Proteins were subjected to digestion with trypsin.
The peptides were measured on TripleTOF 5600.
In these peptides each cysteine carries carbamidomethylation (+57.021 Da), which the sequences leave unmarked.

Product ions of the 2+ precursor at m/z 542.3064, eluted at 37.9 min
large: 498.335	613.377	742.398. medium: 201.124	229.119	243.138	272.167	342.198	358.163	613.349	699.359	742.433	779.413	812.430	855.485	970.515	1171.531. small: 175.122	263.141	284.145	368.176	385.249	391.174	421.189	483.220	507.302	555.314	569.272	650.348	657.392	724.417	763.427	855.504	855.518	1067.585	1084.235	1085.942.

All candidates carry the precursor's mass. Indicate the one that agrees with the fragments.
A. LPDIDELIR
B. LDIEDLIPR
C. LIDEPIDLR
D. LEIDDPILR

Best fit: B
How many b and y ions does each candidate match? 2 for A, 12 for B, 5 for C and 5 for D.

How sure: 99%
Ions assigned:
175.122  y1
201.124  a2
229.119  b2
272.167  y2
342.198  b3
385.249  y3
498.335  y4
613.377  y5
699.359  b6
742.398  y6
812.430  b7
855.485  y7
970.515  y8